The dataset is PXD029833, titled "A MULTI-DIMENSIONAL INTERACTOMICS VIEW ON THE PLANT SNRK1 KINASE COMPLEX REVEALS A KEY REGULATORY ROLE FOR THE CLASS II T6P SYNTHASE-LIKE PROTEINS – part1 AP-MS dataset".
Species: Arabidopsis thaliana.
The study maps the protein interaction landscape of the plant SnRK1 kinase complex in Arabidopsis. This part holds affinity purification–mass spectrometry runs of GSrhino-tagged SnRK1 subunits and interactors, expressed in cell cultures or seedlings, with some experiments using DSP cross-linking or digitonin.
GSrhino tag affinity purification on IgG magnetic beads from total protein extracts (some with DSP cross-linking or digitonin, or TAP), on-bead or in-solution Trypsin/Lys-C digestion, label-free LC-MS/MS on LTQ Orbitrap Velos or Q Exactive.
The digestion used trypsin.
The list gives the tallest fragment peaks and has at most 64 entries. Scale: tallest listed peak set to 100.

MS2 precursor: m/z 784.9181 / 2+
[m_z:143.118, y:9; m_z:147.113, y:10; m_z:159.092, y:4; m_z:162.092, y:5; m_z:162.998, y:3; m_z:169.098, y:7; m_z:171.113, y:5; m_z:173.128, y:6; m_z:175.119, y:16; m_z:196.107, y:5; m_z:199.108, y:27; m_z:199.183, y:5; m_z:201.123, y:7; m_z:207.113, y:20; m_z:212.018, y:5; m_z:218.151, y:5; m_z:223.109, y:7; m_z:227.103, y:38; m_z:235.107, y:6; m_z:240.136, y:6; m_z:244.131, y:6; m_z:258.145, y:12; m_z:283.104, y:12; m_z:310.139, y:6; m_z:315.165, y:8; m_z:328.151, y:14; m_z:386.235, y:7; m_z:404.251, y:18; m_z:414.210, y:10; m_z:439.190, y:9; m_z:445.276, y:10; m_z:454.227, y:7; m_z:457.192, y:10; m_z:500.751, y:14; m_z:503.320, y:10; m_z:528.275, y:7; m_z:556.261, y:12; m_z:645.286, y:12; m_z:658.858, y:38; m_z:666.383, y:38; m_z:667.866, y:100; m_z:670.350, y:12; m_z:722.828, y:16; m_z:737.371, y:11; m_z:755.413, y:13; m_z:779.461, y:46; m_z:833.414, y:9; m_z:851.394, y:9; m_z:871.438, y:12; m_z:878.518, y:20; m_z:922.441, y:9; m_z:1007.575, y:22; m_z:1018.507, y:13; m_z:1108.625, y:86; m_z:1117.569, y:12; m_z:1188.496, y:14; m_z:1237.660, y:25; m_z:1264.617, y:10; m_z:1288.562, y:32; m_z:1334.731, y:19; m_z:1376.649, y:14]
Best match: FSPETEVIYVGSLK (confidence 0.99)
Mods: none
Elemental formula: C73H113N15O23
Theoretical neutral mass: 1567.8134 Da
Error: +5.3 ppm
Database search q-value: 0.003
Measured neutral mass: 1567.822 Da
Ion assignments: y1 147.11 | internal SL-CO 173.13 | internal PE-CO 199.11 | internal SL 201.12 | a2 207.11 | internal PE 227.10 | b2 235.11 | internal GSL-H2O 240.14 | internal VGS 244.13 | internal GSL 258.15 | internal PET-H2O 310.14 | internal PET 328.15 | y4-H2O 386.24 | y4 404.25 | internal PETE 457.19 | y5 503.32 | internal PETEV 556.26 | y12-H2O(2+) 658.86 | y6 666.38 | y12(2+) 667.87 | y7 779.46 | y8 878.52 | y9 1007.58 | y10 1108.63 | y11 1237.66 | y12 1334.73